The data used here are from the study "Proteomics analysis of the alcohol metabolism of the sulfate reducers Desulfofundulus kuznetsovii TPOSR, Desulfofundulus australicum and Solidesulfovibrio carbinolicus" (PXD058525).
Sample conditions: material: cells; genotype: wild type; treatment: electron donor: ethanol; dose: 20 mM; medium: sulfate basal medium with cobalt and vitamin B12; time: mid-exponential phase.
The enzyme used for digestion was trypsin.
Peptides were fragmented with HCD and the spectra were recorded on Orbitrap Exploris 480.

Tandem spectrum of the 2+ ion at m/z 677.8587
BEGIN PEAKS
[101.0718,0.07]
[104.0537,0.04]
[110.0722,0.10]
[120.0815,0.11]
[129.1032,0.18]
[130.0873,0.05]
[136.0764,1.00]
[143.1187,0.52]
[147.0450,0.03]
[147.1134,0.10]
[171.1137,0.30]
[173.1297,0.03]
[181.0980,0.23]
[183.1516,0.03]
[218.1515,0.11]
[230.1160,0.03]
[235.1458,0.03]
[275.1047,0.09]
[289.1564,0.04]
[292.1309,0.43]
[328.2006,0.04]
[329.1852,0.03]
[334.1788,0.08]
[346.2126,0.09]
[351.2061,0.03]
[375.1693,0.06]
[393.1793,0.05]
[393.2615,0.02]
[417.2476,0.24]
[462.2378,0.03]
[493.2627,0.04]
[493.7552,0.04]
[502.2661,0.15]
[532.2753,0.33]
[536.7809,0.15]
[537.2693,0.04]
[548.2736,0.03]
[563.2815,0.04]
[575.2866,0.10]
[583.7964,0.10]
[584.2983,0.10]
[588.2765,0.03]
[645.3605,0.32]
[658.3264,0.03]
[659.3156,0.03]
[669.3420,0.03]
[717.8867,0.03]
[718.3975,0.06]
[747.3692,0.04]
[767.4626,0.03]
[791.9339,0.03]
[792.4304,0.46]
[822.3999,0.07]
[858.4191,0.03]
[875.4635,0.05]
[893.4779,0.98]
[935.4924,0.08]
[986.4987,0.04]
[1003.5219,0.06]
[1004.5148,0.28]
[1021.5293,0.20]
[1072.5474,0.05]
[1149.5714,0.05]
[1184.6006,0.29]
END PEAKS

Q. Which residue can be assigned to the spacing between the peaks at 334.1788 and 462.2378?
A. The two peaks differ by 128.0590; this matches glutamine (Q), residue mass 128.0586.

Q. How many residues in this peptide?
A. Its length is 12 residues.

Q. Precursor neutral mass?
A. 1353.703 Da = 2 × (m/z − 1.00728).

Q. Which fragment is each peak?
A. 101.0718 = Q immonium; 120.0815 = F immonium; 129.1032 = y(1)-H2O; 130.0873 = y(1)-NH3; 136.0764 = Y immonium; 143.1187 = a(2); 147.1134 = y(1); 171.1137 = b(2); 218.1515 = y(2); 230.1160 = QT internal; 292.1309 = YQ internal; 328.2006 = y(3)-H2O; 329.1852 = y(3)-NH3; 334.1788 = b(3); 346.2126 = y(3); 375.1693 = YQT-H2O internal; 393.1793 = YQT internal; 417.2476 = y(4); 462.2378 = b(4); 502.2661 = y(9)-H2O++; 532.2753 = y(5); 563.2815 = b(5); 583.7964 = y(10)-H2O++; 584.2983 = y(10)-H2O++ 13C; 645.3605 = y(6); 669.3420 = precursor-NH3++; 792.4304 = y(7); 875.4635 = y(8)-H2O; 893.4779 = y(8); 1003.5219 = y(9)-H2O; 1004.5148 = y(9)-NH3; 1021.5293 = y(9); 1184.6006 = y(10)

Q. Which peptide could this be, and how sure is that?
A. AVYQTFLDAQAK, 99%

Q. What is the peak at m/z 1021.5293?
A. The peak at m/z 1021.5293 is assigned to y(9), which represents the last 9 residues (QTFLDAQAK), charge 1+.

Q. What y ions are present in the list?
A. y1, y2, y3, y4, y5, y6, y7, y8, y9 and y10.